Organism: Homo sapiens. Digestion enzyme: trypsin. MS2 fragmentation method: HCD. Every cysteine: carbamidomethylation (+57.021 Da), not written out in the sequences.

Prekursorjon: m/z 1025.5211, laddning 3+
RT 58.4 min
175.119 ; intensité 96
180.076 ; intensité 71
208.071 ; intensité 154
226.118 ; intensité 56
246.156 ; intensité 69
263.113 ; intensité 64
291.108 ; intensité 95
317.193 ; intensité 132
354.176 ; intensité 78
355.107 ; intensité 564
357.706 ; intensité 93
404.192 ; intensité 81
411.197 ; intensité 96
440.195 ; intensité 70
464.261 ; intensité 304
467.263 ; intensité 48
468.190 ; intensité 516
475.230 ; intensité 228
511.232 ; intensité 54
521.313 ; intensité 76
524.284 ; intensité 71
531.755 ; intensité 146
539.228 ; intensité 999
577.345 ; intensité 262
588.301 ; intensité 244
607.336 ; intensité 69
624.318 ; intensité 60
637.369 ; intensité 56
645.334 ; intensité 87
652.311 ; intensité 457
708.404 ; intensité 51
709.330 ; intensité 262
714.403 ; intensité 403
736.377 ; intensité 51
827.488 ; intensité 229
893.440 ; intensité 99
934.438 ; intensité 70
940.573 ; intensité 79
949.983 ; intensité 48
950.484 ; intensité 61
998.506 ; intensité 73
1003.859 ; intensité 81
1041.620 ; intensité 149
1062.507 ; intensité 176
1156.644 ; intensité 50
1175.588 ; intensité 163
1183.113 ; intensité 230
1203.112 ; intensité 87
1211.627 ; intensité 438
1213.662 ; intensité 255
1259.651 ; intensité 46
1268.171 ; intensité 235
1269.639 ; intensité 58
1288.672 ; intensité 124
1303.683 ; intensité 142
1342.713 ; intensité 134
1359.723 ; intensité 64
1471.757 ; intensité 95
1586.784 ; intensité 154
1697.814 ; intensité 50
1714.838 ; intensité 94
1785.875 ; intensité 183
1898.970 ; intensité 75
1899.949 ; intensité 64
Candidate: AHM(ox)LALGPQQLLAQDEEGDTLLHLFAAR
Probability: 90%
Modified residues: oxidation on M3; Elemental formula: C135H216N38O42S; Calculated mass: 3073.5655 Da; Mass error: -7.8 ppm; Share of listed intensity explained: 48%; Bonds covered: 21 of 27; Protein match: NF-kappa-B inhibitor delta (NFKBID, Q8NI38); Residues: 32-59; Organism: Homo sapiens; Residues whose order the peaks leave open: A1-L4, P8-L11
Fragment ions: 175.119 = y1, 226.118 = internal PQ, 246.156 = y2, 317.193 = y3, 354.176 = internal PQQ, 357.706 = y6++, 411.197 = internal GPQQ, 464.261 = y4, 467.263 = internal PQQL, 521.313 = y9++, 577.345 = y5, 607.336 = y11++, 714.403 = y6, 736.377 = y13++, 827.488 = y7, 893.440 = y16++, 940.573 = y8, 949.983 = y17++, 950.484 = y17++ isotope, 1041.620 = y9, 1156.644 = y10, 1183.113 = y21++, 1203.112 = y22-NH3++, 1211.627 = y22++, 1213.662 = y11, 1259.651 = y23-NH3++, 1268.171 = y23++, 1303.683 = y24++, 1342.713 = y12, 1471.757 = y13, 1586.784 = y14, 1697.814 = y15-NH3, 1714.838 = y15, 1785.875 = y16, 1898.970 = y17